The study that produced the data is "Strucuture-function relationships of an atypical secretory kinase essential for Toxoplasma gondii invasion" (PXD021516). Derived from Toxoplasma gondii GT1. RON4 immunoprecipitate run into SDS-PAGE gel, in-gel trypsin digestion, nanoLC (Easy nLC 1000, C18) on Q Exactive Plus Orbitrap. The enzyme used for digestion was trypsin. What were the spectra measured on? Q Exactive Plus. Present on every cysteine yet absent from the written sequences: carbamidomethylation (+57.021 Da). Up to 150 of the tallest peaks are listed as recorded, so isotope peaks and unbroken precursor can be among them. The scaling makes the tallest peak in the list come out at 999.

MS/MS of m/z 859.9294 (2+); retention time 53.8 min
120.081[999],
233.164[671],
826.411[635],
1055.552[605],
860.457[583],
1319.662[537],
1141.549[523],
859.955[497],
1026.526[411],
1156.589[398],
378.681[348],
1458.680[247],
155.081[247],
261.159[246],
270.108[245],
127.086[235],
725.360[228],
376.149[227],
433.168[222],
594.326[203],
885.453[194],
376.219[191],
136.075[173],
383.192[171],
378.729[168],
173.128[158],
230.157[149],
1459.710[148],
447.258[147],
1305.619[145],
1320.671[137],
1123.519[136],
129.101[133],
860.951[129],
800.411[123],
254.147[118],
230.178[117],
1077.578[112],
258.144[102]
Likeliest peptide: FLGPYDSLTMFATQK (confidence 99%)
Mods: none
Calculated mass: 1717.8385 Da
Bond coverage: 8 of 14
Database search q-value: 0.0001
Observed mass: 1717.844 Da
Fragment matches:
  120.081 imm(F)
  127.086 GP-CO internal
  129.101 y1-H2O
  136.075 imm(Y)
  155.081 GP internal
  233.164 a2
  258.144 y2-NH3
  261.159 b2
  376.149 PYD internal
  376.219 y3
  433.168 GPYD internal
  447.258 y4
  594.326 y5
  725.360 y6
  826.411 y7
  1026.526 y9
  1141.549 y10
  1458.680 y13